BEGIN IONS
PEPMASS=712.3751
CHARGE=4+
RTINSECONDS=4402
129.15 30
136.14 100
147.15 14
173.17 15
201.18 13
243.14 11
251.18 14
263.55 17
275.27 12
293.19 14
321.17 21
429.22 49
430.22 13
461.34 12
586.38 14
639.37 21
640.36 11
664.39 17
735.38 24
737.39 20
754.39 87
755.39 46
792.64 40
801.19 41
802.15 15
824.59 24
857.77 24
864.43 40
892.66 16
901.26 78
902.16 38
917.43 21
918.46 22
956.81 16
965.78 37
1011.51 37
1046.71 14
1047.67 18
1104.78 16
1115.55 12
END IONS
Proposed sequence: HSFGPLDYESLQQELALKETVWKK
Assignment confidence: very strong, 99%
Formula: C131H200N32O39
Calculated mass: 2845.4650 Da
Share of listed intensity explained: 61%
Backbone bonds with an ion: 12 of 23
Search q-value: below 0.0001
Protein: Isoform 3 of Glutaminase kidney isoform, mitochondrial (GLS, O94925-3)
Location: 551-574
Taxon: Homo sapiens
Matched peaks:
* 129.15 = y1-H2O+
* 136.14 = imm(Y)
* 147.15 = y1+
* 263.55 = b5++
* 275.27 = y2+
* 429.22 = b4+
* 430.22 = b4+ isotope
* 461.34 = y3+
* 639.37 = b6+
* 640.36 = b6+ isotope
* 754.39 = b7+
* 755.39 = b7+ isotope
* 801.19 = y13++
* 857.77 = y14++
* 901.26 = y15++
* 917.43 = b8+
* 918.46 = y7+
* 965.78 = y16++
* 1104.78 = y18++
* 1115.55 = b10-H2O+

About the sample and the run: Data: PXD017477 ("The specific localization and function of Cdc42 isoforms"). Taxonomy: Homo sapiens. Recorded for this sample: strain: HEK; material: cell lysate; extract: GFP-Trap immunoprecipitation, on-bead trypsin/LysC digest; time: 2 days after transfection. Protease for the digest: trypsin. Acquired on Orbitrap Fusion with HCD. Fragment m/z values are accurate only to about 0.5.